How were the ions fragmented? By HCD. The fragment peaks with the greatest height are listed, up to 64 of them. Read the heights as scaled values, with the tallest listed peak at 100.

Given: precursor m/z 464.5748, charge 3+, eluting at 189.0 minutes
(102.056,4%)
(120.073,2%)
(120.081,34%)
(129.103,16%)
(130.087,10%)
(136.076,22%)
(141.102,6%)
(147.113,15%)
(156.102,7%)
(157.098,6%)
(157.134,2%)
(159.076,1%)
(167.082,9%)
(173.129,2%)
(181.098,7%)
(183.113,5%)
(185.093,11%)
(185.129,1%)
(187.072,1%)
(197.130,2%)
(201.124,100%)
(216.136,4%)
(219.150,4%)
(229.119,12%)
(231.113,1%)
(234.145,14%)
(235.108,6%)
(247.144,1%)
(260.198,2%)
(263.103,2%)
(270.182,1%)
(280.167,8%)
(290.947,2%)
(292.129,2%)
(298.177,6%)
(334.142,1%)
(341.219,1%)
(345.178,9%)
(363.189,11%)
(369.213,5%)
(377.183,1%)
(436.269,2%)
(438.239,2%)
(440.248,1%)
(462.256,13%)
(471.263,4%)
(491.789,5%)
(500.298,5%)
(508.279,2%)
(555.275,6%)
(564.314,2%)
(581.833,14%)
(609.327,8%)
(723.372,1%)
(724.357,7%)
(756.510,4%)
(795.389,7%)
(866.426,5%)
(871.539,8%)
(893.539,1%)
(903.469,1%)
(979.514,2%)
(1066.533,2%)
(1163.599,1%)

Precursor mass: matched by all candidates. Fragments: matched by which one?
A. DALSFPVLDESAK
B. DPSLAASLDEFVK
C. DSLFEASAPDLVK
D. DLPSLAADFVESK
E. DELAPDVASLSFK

D

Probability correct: 99%
Fragment matches: a(2) = 201.124, imm F = 120.081, y(1)-H2O = 129.103, y(1) = 147.113, y(2) = 234.145, y(4) = 462.256, b(2) = 229.119, y(3) = 363.189, int(PS) = 185.093, y(1)-NH3 = 130.087, int(PS-H2O) = 167.082, y(3)-H2O = 345.178, y(5) = 609.327, y(6) = 724.357, y(7) = 795.389, int(PSLAAD) = 555.275, int(PS-CO) = 157.098, int(DF-CO) = 235.108, a(3) = 298.177, y(8) = 866.426, int(PSLA) = 369.213, y(2)-H2O = 216.136, int(FV-CO) = 219.150, imm E = 102.056, b(5)-H2O = 508.279, y(10) = 1066.533, y(9) = 979.514, int(DF) = 263.103, int(LA-CO) = 157.134, int(FV) = 247.144, int(PSLAA) = 440.248, int(AD) = 187.072, int(AD-CO) = 159.076, y(11) = 1163.599, int(LA) = 185.129, int(ADF) = 334.142